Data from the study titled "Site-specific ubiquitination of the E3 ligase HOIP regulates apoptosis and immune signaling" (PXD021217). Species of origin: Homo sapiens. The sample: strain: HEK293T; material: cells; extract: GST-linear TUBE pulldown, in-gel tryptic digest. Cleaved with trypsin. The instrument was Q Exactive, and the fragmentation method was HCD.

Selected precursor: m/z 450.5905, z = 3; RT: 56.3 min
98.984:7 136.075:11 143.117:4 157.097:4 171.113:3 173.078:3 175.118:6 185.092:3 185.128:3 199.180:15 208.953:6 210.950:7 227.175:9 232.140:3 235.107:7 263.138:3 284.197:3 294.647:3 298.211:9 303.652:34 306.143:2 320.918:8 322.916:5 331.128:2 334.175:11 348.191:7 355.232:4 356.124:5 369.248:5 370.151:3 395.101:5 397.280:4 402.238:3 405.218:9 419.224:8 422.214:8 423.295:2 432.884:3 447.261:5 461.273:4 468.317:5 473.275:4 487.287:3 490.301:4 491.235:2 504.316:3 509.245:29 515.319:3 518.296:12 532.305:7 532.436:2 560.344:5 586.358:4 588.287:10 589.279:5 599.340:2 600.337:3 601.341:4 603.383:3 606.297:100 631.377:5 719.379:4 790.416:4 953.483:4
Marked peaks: 136.08 Imm-Y, 143.12 internal AV-CO, 157.10 internal PS-CO, 171.11 internal AV, 175.12 y1+, 185.09 internal PS, 185.13 internal LA, 199.18 a2+, 227.18 b2+, 232.14 y2+, 235.11 internal YA, 263.14 internal VY, 284.20 internal LAV, 294.65 y5-H2O++, 298.21 b3+, 303.65 y5++, 334.18 internal AVY, 348.19 internal YAL, 397.28 b4+, 422.21 y3+, 447.26 internal LAVY, 491.24 y4-H2O+, 509.25 y4+, 560.34 b5+, 588.29 y5-H2O+, 603.38 a6+, 606.30 y5+, 631.38 b6+, 719.38 y6+, 790.42 y7+, 953.48 y8+
Suggested sequence: LLAVYALPSW(kyn)GR
Probability correct: 0.90
Mods: oxidation to kynurenine on W10
Mass error: -0.5 ppm
Explained intensity: 68%
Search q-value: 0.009
Taxon: Homo sapiens
Observed mass: 1348.750 Da
Stretches of unproven order: none